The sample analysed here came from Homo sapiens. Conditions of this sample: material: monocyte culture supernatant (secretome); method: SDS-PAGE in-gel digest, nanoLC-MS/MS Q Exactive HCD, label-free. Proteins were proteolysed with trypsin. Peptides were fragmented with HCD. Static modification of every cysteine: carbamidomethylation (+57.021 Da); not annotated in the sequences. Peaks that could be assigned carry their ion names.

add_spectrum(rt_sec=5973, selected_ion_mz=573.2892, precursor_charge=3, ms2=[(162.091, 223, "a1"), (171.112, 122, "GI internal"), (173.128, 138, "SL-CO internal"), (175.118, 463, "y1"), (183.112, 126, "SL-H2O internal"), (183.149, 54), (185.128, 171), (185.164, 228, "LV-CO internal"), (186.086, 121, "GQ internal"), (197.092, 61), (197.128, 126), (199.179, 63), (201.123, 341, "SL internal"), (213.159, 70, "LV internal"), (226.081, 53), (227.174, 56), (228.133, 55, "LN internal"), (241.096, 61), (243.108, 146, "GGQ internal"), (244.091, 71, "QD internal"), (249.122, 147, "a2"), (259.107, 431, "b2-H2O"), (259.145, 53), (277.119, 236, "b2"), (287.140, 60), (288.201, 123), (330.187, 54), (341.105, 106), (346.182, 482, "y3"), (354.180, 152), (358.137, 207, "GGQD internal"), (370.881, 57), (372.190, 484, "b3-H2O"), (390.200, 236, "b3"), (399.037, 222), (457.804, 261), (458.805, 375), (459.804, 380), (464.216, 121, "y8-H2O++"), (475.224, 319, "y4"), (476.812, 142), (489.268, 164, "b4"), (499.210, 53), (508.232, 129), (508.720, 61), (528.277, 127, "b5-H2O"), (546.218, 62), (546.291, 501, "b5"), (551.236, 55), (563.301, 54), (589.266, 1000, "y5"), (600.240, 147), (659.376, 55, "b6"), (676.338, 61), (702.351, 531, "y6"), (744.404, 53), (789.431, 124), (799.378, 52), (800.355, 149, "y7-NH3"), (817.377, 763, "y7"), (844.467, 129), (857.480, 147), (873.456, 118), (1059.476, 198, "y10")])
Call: (+42.01)-FSLVGIGGQDLNEGNR
Confidence: near certain, 99%
Could also be: none
Elemental formula: C73H116N22O26
Monoisotopic mass: 1716.8431 Da
Matched intensity: 68%
Source protein: Plastin-2 (LCP1, P13796)
Location: 473-488
Neutral mass: 1716.846 Da
Order not shown by the fragments: F1-S2, G7-Q9, G14-N15